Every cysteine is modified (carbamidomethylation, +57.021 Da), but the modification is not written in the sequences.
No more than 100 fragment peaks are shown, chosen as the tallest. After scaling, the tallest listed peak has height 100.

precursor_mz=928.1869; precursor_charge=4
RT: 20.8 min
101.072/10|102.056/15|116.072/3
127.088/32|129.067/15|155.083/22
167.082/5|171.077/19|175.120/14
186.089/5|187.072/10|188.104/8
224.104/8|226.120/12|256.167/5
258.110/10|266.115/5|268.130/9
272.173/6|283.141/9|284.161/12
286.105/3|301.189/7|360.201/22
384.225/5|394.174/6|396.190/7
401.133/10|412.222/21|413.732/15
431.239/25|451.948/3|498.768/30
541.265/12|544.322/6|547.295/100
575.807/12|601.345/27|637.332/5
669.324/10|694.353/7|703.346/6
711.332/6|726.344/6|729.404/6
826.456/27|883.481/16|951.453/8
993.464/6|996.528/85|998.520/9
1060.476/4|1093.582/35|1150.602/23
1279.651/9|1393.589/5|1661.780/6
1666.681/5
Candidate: AGEP(ox)GLQGPAGPP(ox)GEKGEP(ox)GDDGPSGAEGPP(ox)GPQGLAGQR [35%]
Precursor neutral mass: 3708.718 Da
Labelled peaks: {"a2": 101.072, "imm. E": 102.056, "internal GP-CO": 127.088, "b2": 129.067, "internal GP": 155.083, "internal P(ox)G": 171.077, "y1": 175.120, "internal QG": 186.089, "internal GE": 187.072, "internal PQ": 226.120, "b3": 258.110, "internal GPP(ox)": 268.130, "internal QGP": 283.141, "internal P(ox)GL": 284.161, "internal P(ox)GD": 286.105, "y3": 360.201, "internal P(ox)GPQ": 396.190, "internal P(ox)GDD": 401.133, "internal P(ox)GLQ": 412.222, "y8++": 413.732, "y4": 431.239, "y10++": 498.768, "b6": 541.265, "y5": 544.322, "y11++": 547.295, "y12++": 575.807, "y6": 601.345, "b7": 669.324, "b8": 726.344, "y7": 729.404, "y8": 826.456, "y9": 883.481, "b11": 951.453, "y10": 996.528, "y11": 1093.582, "y12": 1150.602, "y13": 1279.651, "b18": 1661.780}

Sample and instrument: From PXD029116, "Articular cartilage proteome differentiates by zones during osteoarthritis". Sample source (organism): Homo sapiens. Recorded for this sample: material: articular cartilage; extract: superficial zone. Enzyme used for proteolysis: trypsin. Spectra from Q Exactive.